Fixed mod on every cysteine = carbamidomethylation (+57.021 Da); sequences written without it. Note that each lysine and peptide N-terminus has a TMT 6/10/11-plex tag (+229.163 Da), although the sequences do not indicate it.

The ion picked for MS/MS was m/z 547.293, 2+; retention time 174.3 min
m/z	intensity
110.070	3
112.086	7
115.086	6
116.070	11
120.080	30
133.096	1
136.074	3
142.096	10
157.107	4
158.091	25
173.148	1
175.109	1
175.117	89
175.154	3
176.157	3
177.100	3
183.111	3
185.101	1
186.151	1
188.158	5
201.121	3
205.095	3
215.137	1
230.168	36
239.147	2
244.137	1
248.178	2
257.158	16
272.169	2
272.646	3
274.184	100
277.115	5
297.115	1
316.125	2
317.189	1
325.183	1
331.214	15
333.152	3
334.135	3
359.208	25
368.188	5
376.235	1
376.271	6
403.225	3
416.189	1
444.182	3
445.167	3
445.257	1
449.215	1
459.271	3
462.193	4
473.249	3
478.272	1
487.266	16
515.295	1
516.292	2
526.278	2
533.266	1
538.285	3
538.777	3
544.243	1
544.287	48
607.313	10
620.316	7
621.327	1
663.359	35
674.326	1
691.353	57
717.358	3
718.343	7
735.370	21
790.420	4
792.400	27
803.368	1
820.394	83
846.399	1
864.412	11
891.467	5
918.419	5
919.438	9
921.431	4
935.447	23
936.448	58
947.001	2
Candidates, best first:
1. EQGFEVR: strong
Modifications: only the fixed ones | Share of listed intensity explained: 76% | Cleavages seen: 6 of 6 | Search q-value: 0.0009 | Source protein: Uncharacterized protein (CHLRE_16g682850v5, A0A2K3CUY1) | Protein's organism: Chlamydomonas reinhardtii | Stretches of unproven order: none
Fragment ions:
112.086 → imm(R-NH3)
120.080 → imm(F)
157.107 → y1-H2O
158.091 → y1-NH3
175.117 → y1
177.100 → internal GF-CO
205.095 → internal GF
230.168 → cleaved tag
257.158 → y2-NH3
274.184 → y2
277.115 → internal FE
316.125 → internal GFE-H2O
331.214 → a1
333.152 → internal QGF
334.135 → internal GFE
359.208 → b1
368.188 → y6(2+)
403.225 → y3
459.271 → a2
462.193 → internal QGFE
487.266 → b2
516.292 → a3
526.278 → b3-H2O
533.266 → y4-NH3
538.285 → precursor-H2O(2+)
538.777 → precursor-NH3(2+)
544.287 → b3
607.313 → y5
663.359 → a4
674.326 → b4-NH3
691.353 → b4
717.358 → y6-H2O
718.343 → y6-NH3
735.370 → y6
792.400 → a5
803.368 → b5-NH3
820.394 → b5

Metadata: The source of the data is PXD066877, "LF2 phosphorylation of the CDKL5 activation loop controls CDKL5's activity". Material from Chlamydomonas reinhardtii was analysed. Sample details: method: TMT 6-plex, Q Exactive Plus. Protein cleavage by trypsin. Peptide fragmentation: HCD.